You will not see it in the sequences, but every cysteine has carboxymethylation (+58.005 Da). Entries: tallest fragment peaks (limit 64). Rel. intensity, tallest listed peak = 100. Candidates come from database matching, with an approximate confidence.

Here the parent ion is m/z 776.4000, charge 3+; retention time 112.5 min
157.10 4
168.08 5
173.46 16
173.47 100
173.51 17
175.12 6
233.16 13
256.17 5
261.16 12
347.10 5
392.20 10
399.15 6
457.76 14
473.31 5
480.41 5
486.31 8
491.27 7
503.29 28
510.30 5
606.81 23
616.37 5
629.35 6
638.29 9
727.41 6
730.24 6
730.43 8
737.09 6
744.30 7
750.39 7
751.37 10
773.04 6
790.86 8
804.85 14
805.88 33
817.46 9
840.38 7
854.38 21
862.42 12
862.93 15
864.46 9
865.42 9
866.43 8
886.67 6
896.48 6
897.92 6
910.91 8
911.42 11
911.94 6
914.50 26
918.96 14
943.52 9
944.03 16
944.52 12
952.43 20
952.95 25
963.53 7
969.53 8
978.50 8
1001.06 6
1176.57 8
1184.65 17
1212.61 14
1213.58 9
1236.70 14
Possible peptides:
- FLMVLLGPEDPHIDYNQLGR | very high, 99%
PTMs: none
Error: +0.1 ppm
Explained intensity: 21%
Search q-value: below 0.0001
Observed mass: 2326.178 Da
Interpreted peaks:
157.10 4 unknown
168.08 5 unknown
173.46 16 unknown
173.47 100 unknown
173.51 17 unknown
175.12 6 y1
233.16 13 a2
256.17 5 unknown
261.16 12 b2
347.10 5 unknown
392.20 10 b3
399.15 6 internal GPED
457.76 14 unknown
473.31 5 unknown
480.41 5 unknown
486.31 8 unknown
491.27 7 b4
503.29 28 unknown
510.30 5 unknown
606.81 23 y10++
616.37 5 unknown
629.35 6 unknown
638.29 9 unknown
727.41 6 unknown
730.24 6 unknown
730.43 8 unknown
737.09 6 unknown
744.30 7 unknown
750.39 7 y6
751.37 10 unknown
773.04 6 unknown
790.86 8 unknown
804.85 14 unknown
805.88 33 y14++
817.46 9 unknown
840.38 7 unknown
854.38 21 unknown
862.42 12 y15++
862.93 15 unknown
864.46 9 unknown
865.42 9 y7
866.43 8 unknown
886.67 6 unknown
896.48 6 unknown
897.92 6 unknown
910.91 8 unknown
911.42 11 unknown
911.94 6 unknown
914.50 26 unknown
918.96 14 y16++
943.52 9 unknown
944.03 16 unknown
944.52 12 unknown
952.43 20 unknown
952.95 25 unknown
963.53 7 unknown
969.53 8 unknown
978.50 8 y8
1001.06 6 unknown
1176.57 8 unknown
1184.65 17 unknown
1212.61 14 unknown
1213.58 9 unknown
1236.70 14 unknown

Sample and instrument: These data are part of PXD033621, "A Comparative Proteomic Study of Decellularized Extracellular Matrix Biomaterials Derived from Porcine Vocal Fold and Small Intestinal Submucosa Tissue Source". Sample source (organism): Sus scrofa. Recorded for this sample: material: vocal fold; treatment: native (not decellularized). Digestion enzyme: trypsin. Spectrometer: Orbitrap Fusion.